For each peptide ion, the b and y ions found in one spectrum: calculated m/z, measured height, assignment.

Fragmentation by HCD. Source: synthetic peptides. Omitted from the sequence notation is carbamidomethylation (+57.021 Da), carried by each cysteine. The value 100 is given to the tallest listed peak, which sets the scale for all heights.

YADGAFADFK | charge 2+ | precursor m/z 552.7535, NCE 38
147.11; 29 "y1"
235.11; 41 "b2"
294.18; 100 "y2"
350.13; 7 "b3"
407.16; 3 "b4"
409.21; 38 "y3"
478.19; 1 "b5"
480.25; 37 "y4"
627.31; 31 "y5"
698.35; 9 "y6"
755.37; 31 "y7"
870.40; 39 "y8"
941.44; 25 "y9"

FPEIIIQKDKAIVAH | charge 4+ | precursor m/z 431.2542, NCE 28
156.08; 56 "y1"
220.14; 2 "y4^2"
245.13; 8 "b2"
255.66; 2 "y5^2"
319.70; 3 "y6^2"
326.18; 22 "y3"
337.20; 1 "y9^3"
374.17; 9 "b3"
374.89; 4 "y10^3"
377.22; 4 "y7^2"
412.59; 4 "y11^3"
439.27; 11 "y4"
441.26; 16 "y8^2"
450.28; 5 "y12^3"
493.30; 7 "y13^3"
505.29; 17 "y9^2"
510.30; 11 "y5"
525.65; 100 "y14^3"
561.84; 27 "y10^2"
600.34; 9 "b5"
606.85; 2 "b10^2"
618.38; 20 "y11^2"
638.40; 3 "y6"
642.37; 1 "b11^2"
674.92; 20 "y12^2"
739.44; 9 "y13^2"
753.43; 5 "y7"
881.52; 3 "y8"
1009.58; 2 "y9"

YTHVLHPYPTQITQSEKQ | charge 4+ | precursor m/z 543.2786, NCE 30
147.08; 29 "y1"
246.13; 2 "y4^2"
265.12; 8 "b2"
275.17; 33 "y2"
310.16; 6 "y5^2"
360.68; 15 "y6^2"
376.20; 5 "b6^2"
402.18; 12 "b3"
403.87; 9 "b10^3"
404.21; 13 "y3"
417.22; 3 "y7^2"
424.72; 4 "b7^2"
446.56; 1 "b11^3"
491.25; 65 "y4"
501.25; 11 "b4"
506.26; 38 "b8^2"
517.94; 22 "b13^3"
554.78; 7 "b9^2"
580.30; 2 "y10^2"
605.31; 47 "b10^2"
614.33; 37 "b5"
619.30; 50 "y5"
661.83; 2 "y11^2"
669.34; 100 "b11^2"
720.35; 55 "y6"
725.88; 16 "b12^2"
751.39; 20 "b6"
776.40; 2 "b13^2"
833.44; 8 "y7"
848.44; 2 "b7"
1011.50; 21 "b8"
1012.52; 11 "b17^2"
1209.61; 3 "b10"
1337.66; 4 "b11"

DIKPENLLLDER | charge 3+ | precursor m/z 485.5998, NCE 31
175.12; 13 "y1"
229.12; 6 "b2"
266.64; 4 "y4^2"
304.16; 100 "y2"
323.18; 2 "y5^2"
349.18; 4 "b6^2"
357.21; 2 "b3"
405.72; 1 "b7^2"
419.19; 33 "y3"
532.27; 95 "y4"
549.79; 1 "y9^2"
583.31; 8 "b5"
613.84; 6 "y10^2"
645.36; 43 "y5"
697.35; 43 "b6"
758.44; 3 "y6"
810.44; 28 "b7"
872.48; 1 "y7"
923.52; 3 "b8"
1098.58; 1 "y9"

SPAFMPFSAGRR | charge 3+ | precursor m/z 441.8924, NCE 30
175.12; 7 "y1"
185.09; 16 "b2"
256.13; 8 "b3"
395.72; 51 "y7^2"
403.20; 2 "b4"
459.28; 1 "y4"
461.24; 32 "y8^2"
534.77; 65 "y9^2"
546.31; 3 "y5"
570.29; 100 "y10^2"
575.28; 2 "b11^2"
618.82; 8 "y11^2"
693.38; 3 "y6"
790.43; 10 "y7"

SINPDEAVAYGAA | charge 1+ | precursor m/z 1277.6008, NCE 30
201.12; 28 "b2"
315.17; 57 "b3"
381.18; 22 "y4"
656.29; 40 "b6"
727.33; 100 "b7"
826.39; 75 "b8"
897.43; 46 "b9"

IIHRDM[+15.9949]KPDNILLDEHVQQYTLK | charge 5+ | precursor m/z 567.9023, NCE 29
147.11; 29 "y1"
227.18; 19 "b2"
260.20; 14 "y2"
361.24; 10 "y3"
364.23; 6 "b3"
391.70; 3 "b6^2"
450.57; 6 "b11^3"
508.78; 23 "y8^2"
524.31; 4 "y4"
561.79; 10 "b9^2"
564.30; 28 "b14^3"
573.30; 35 "y9^2"
618.81; 49 "b10^2"
630.81; 39 "y10^2"
652.37; 12 "y5"
675.35; 54 "b11^2"
687.36; 100 "y11^2"
731.90; 9 "b12^2"
734.38; 10 "y18^3"
743.90; 67 "y12^2"
780.43; 29 "y6"
782.40; 7 "b6"
800.44; 4 "y13^2"
857.46; 4 "y14^2"
879.49; 21 "y7"
910.47; 4 "b15^2"
963.50; 6 "y16^2"
1016.55; 9 "y8"
1260.62; 5 "y10"